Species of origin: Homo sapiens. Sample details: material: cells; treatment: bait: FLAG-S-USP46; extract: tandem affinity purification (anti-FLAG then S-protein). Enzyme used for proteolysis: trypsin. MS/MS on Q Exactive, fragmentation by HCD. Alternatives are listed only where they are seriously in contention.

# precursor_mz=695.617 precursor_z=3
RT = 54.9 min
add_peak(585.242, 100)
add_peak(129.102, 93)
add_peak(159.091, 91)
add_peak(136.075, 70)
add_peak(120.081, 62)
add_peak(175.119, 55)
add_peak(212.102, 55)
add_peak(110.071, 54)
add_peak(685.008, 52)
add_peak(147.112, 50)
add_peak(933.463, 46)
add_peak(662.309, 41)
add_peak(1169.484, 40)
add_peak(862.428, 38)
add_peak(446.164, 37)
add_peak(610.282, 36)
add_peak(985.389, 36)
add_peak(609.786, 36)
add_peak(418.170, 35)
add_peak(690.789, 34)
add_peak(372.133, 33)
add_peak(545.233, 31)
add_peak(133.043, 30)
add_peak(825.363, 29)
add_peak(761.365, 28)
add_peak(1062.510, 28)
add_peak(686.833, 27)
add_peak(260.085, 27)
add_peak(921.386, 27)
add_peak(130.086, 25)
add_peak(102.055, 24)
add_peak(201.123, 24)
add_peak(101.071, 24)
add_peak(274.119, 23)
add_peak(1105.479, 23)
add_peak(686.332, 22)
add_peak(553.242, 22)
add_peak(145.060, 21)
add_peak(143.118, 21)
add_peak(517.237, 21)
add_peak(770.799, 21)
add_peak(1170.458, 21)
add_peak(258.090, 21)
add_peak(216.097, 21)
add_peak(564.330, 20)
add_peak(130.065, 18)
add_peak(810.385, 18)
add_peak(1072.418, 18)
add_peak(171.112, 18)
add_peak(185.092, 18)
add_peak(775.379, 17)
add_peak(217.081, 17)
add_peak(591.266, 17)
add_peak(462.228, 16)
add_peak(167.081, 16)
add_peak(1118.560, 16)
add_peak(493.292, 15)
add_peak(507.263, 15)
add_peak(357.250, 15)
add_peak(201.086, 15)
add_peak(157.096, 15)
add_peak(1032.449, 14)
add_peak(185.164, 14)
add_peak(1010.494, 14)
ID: SGDWVC(cam)PNPSC(cam)GNM(ox)NFAR (99%)
Mods: carbamidomethylation on C6, carbamidomethylation on C11 and oxidation on M14
Intensity explained: 41%
Backbone bonds with an ion: 11 of 17
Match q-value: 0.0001
Source protein: TATA-binding protein-associated factor 2N (TAF15, Q92804)
Species: Homo sapiens
Measured neutral mass: 2083.829 Da
Order taken from the database: S1-G2, P7-N8, G12-M14, N15-A17
Peak assignments:
add_peak(585.242, 100) y(10)²⁺
add_peak(129.102, 93) ?
add_peak(159.091, 91) immonium W
add_peak(136.075, 70) ?
add_peak(120.081, 62) immonium F
add_peak(175.119, 55) y(1)
add_peak(212.102, 55) ?
add_peak(110.071, 54) ?
add_peak(685.008, 52) ?
add_peak(147.112, 50) ?
add_peak(933.463, 46) ?
add_peak(662.309, 41) ?
add_peak(1169.484, 40) y(10)
add_peak(862.428, 38) ?
add_peak(446.164, 37) b(4)
add_peak(610.282, 36) ?
add_peak(985.389, 36) y(8)
add_peak(609.786, 36) ?
add_peak(418.170, 35) a(4)
add_peak(690.789, 34) y(12)²⁺
add_peak(372.133, 33) int(C(cam)PN)
add_peak(545.233, 31) b(5)
add_peak(133.043, 30) immonium C(cam)
add_peak(825.363, 29) y(7)
add_peak(761.365, 28) y(7)-CH4SO
add_peak(1062.510, 28) ?
add_peak(686.833, 27) ?
add_peak(260.085, 27) b(3)
add_peak(921.386, 27) ?
add_peak(130.086, 25) ?
add_peak(102.055, 24) ?
add_peak(201.123, 24) ?
add_peak(101.071, 24) ?
add_peak(274.119, 23) ?
add_peak(1105.479, 23) y(10)-CH4SO
add_peak(686.332, 22) ?
add_peak(553.242, 22) y(10)-CH4SO²⁺
add_peak(145.060, 21) b(2)
add_peak(143.118, 21) ?
add_peak(517.237, 21) a(5)
add_peak(770.799, 21) y(13)²⁺
add_peak(1170.458, 21) ?
add_peak(258.090, 21) ?
add_peak(216.097, 21) ?
add_peak(564.330, 20) ?
add_peak(130.065, 18) ?
add_peak(810.385, 18) ?
add_peak(1072.418, 18) y(9)
add_peak(171.112, 18) ?
add_peak(185.092, 18) ?
add_peak(775.379, 17) ?
add_peak(217.081, 17) ?
add_peak(591.266, 17) ?
add_peak(462.228, 16) ?
add_peak(167.081, 16) ?
add_peak(1118.560, 16) ?
add_peak(493.292, 15) ?
add_peak(507.263, 15) y(4)
add_peak(357.250, 15) ?
add_peak(201.086, 15) ?
add_peak(157.096, 15) ?
add_peak(1032.449, 14) ?
add_peak(185.164, 14) ?
add_peak(1010.494, 14) ?